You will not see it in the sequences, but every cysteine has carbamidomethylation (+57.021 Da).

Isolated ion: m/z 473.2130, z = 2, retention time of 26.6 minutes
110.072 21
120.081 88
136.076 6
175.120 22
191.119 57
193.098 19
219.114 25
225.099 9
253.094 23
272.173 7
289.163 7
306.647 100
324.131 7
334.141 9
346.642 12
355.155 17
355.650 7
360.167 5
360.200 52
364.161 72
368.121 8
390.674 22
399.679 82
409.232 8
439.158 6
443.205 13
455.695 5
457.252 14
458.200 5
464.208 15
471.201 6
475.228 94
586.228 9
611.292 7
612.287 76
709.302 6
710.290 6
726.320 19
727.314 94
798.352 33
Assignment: FADHDANR (confidence 99%)
PTMs: none
Chemical formula: C39H56N14O14
Calculated mass: 944.4100 Da
Mass error: +1.5 ppm
Source protein: Phosphatase protein (RHE_CH03318, Q2K504)
Species: Rhizobium etli
Neutral mass: 944.411 Da
Fragment ions: 110.072 -> immonium H; 120.081 -> immonium F; 175.120 -> y1; 191.119 -> a2; 219.114 -> b2; 225.099 -> internal DH-CO; 253.094 -> internal DH; 289.163 -> y2; 306.647 -> y5++; 324.131 -> internal ADH; 334.141 -> b3; 355.155 -> y6-H2O++; 355.650 -> y6-NH3++; 360.200 -> y3; 364.161 -> y6++; 368.121 -> internal DHD; 390.674 -> y7-H2O++; 399.679 -> y7++; 439.158 -> internal ADHD; 443.205 -> a4; 458.200 -> y4-NH3; 464.208 -> precursor-H2O++; 471.201 -> b4; 475.228 -> y4; 586.228 -> b5; 612.287 -> y5; 709.302 -> y6-H2O; 710.290 -> y6-NH3; 727.314 -> y6; 798.352 -> y7

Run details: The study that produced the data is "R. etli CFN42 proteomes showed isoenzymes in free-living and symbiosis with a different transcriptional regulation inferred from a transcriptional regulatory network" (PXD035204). The sample analysed here came from Rhizobium etli CFN 42. Recorded for this sample: strain: CFN42; material: free-living cells; setting: free-living culture; time: 6 h growth; medium: minimal medium with ammonium chloride and succinate. The proteins underwent trypsin digestion. Fragment spectra were generated by HCD and measured on LTQ.